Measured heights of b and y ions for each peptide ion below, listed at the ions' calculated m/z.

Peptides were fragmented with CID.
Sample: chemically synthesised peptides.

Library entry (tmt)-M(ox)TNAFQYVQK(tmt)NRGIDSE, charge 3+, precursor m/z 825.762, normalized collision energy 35
999.516	100 "y15(2+)"
1050.040	25 "y16(2+)"

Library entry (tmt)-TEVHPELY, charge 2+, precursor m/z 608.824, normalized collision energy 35
295.165	3 "y2"
348.698	9 "b4(2+)"
397.224	2 "b5(2+)"
460.260	10 "b2"
461.745	93 "b6(2+)"
518.287	100 "b7(2+)"
521.261	32 "y4"
559.329	13 "b3"
658.320	1 "y5"
696.388	72 "b4"
757.388	3 "y6"
922.483	1 "b6"

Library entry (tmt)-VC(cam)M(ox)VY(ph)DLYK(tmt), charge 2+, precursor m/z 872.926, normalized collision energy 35
329.239	23 "b1"
376.276	43 "y1"
489.269	22 "b2"
539.339	20 "y2"
628.795	1 "y7(2+)"
636.305	8 "b3"
652.423	100 "y3"
708.811	6 "y8(2+)"
735.373	8 "b4"
767.450	12 "y4"
978.403	6 "b5"
1010.480	15 "y5"
1093.430	69 "b6"
1109.548	13 "y6"
1206.514	12 "b7"
1256.583	7 "y7"
1369.577	23 "b8"
1416.614	6 "y8"

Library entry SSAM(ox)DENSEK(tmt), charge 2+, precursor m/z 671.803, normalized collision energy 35
246.108	5 "b3"
376.276	75 "y1"
393.144	23 "b4"
418.222	1 "y5(2+)"
475.735	1 "y6(2+)"
505.318	60 "y2"
508.171	21 "b5"
549.253	66 "y7(2+)"
584.771	62 "y8(2+)"
592.350	100 "y3"
628.287	26 "y9(2+)"
637.213	28 "b6"
706.393	81 "y4"
751.256	22 "b7"
835.436	22 "y5"
838.288	19 "b8"
950.463	54 "y6"
967.331	10 "b9"
1097.498	5 "y7"

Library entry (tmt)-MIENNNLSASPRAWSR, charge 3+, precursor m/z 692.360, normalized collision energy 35
262.151	7 "y2"
361.211	45 "b1"
386.714	7 "y6(2+)"
430.230	10 "y7(2+)"
448.230	14 "y3"
465.749	7 "y8(2+)"
474.295	76 "b2"
509.265	10 "y9(2+)"
519.267	31 "y4"
565.807	28 "y10(2+)"
603.337	86 "b3"
622.828	17 "y11(2+)"
675.369	34 "y5"
679.850	48 "y12(2+)"
717.380	34 "b4"
736.871	86 "y13(2+)"
772.421	14 "y6"
778.906	17 "b12(2+)"
801.393	83 "y14(2+)"
814.425	24 "b13(2+)"
831.423	48 "b5"
857.935	55 "y15(2+)"
859.453	38 "y7"
907.464	31 "b14(2+)"
930.490	14 "y8"
945.466	69 "b6"
950.980	100 "b15(2+)"
1017.522	10 "y9"
1058.550	17 "b7"
1145.582	3 "b8"
1216.619	7 "b9"
1303.651	7 "b10"

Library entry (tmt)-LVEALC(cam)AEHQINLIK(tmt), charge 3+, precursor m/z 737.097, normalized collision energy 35
343.254	3 "b1"
358.747	2 "y4(2+)"
376.276	23 "y1"
442.323	4 "b2"
489.360	25 "y2"
547.848	10 "y7(2+)"
571.365	6 "b3"
602.444	13 "y3"
612.369	8 "y8(2+)"
626.831	36 "b9(2+)"
642.402	8 "b4"
647.888	4 "y9(2+)"
690.861	100 "b10(2+)"
716.487	59 "y4"
747.403	21 "b11(2+)"
755.486	8 "b5"
784.445	1 "y11(2+)"
804.424	39 "b12(2+)"
819.964	4 "y12(2+)"
829.571	34 "y5"
860.966	50 "b13(2+)"
884.485	2 "y13(2+)"
915.517	8 "b6"
917.508	15 "b14(2+)"
934.019	5 "y14(2+)"
957.629	16 "y6"
986.554	6 "b7"
1094.688	3 "y7"
1115.597	30 "b8"
1223.731	1 "y8"
1252.656	4 "b9"

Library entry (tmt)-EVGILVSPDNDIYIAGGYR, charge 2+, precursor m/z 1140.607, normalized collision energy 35
359.213	13 "b1"
395.204	1 "y3"
452.225	4 "y4"
458.281	19 "b2"
514.264	3 "y9(2+)"
515.303	39 "b3"
523.262	7 "y5"
628.387	70 "b4"
636.346	6 "y6"
677.325	1 "y12(2+)"
741.471	85 "b5"
799.410	13 "y7"
826.918	1 "y15(2+)"
840.539	87 "b6"
883.460	2 "y16(2+)"
911.970	1 "y17(2+)"
912.494	66 "y8"
927.571	48 "b7"
961.505	2 "y18(2+)"
1024.624	2 "b8"
1027.521	5 "y9"
1141.564	4 "y10"
1253.694	3 "b10"
1256.591	7 "y11"
1353.643	73 "y12"
1368.721	25 "b11"
1440.675	100 "y13"
1481.805	9 "b12"
1539.744	44 "y14"
1644.868	6 "b13"
1652.828	45 "y15"
1757.952	5 "b14"
1765.912	4 "y16"
1822.933	17 "y17"
1828.989	4 "b15"
1922.002	11 "y18"

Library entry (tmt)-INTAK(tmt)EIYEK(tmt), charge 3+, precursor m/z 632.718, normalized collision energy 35
343.254	14 "b1"
376.276	25 "y1"
457.297	6 "b2"
493.824	19 "b5(2+)"
505.318	17 "y2"
558.345	100 "b3"
614.887	52 "b7(2+)"
668.382	44 "y3"
669.905	25 "y7(2+)"
696.419	27 "b8(2+)"
720.429	19 "y8(2+)"
760.940	24 "b9(2+)"
777.451	86 "y9(2+)"
781.466	27 "y4"
910.508	11 "y5"
1115.682	2 "b6"
1228.767	2 "b7"